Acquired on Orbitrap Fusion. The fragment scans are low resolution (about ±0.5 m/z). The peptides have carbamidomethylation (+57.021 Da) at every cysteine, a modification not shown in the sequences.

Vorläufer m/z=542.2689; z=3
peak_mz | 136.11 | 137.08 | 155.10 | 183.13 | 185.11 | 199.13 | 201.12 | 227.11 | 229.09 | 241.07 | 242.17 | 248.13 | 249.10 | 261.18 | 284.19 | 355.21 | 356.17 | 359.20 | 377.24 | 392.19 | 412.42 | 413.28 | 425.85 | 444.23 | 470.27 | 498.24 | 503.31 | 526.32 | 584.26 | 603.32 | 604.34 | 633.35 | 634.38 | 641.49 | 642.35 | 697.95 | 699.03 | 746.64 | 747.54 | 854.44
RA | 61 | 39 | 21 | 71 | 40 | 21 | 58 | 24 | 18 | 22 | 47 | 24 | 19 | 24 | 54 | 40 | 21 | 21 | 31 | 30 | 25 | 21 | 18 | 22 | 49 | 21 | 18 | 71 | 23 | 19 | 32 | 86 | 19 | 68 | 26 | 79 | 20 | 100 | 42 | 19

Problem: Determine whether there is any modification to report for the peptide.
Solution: Yes. On the peptide: a heavy SILAC label on K2 and a heavy SILAC label on K13.

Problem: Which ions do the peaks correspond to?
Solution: 155.10 [y1], 242.17 [y2], 355.21 [y3], 470.27 [y4], 633.35 [y5], 248.13 [b2-H2O], 377.24 [b3-H2O], 603.32 [b5-H2O], 136.11 [imm Y], 634.38 [y5 iso1]

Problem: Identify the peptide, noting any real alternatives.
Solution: EK(+8)EPEEELYDLSK(+8) 99%

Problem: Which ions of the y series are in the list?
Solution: y1, y2, y3, y4 and y5.

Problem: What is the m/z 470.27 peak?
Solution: You are looking at y4 at m/z 470.27, which corresponds to the last 4 residues (DLSK), charge 1+.